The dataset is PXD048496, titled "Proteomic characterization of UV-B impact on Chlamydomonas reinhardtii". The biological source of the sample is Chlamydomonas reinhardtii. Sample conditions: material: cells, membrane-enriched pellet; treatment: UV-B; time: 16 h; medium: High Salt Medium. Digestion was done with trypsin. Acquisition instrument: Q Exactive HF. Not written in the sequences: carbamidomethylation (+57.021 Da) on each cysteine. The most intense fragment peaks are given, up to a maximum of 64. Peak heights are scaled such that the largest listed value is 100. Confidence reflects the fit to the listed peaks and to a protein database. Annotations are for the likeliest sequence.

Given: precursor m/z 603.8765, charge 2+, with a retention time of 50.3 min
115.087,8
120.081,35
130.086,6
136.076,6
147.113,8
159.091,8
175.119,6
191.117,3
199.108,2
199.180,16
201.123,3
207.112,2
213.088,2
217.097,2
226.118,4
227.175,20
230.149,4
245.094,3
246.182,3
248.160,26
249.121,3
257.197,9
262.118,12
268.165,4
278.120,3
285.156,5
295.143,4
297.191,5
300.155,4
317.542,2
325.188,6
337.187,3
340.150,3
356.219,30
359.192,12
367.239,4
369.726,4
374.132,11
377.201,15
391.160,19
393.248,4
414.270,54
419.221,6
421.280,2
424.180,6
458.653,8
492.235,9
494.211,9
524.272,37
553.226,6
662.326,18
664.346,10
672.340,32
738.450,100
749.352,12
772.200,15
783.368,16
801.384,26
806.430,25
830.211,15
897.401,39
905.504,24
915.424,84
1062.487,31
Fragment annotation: 130.086 y1-NH3+, 147.113 y1+, 199.180 a2+, 226.118 internal PGA, 227.175 b2+, 246.182 y2+, 268.165 internal IPG, 325.188 internal PGAV, 356.219 b3+, 369.726 y8++, 414.270 y4+, 738.450 y8+
Top candidate: LLEIPGAVPAVK
Assignment confidence: 99%
Competing matches: none found
Elemental formula: C57H99N13O15; Calculated monoisotopic mass: 1205.7384 Da; Intensity explained: 28%; Bonds covered: 6 of 11; From protein: ARID domain-containing protein (CHLRE_12g508050v5, A0A2K3D2T6); Species: Chlamydomonas reinhardtii; Neutral mass: 1205.738 Da; Residues the ladder does not order: P5-V8, P9-A10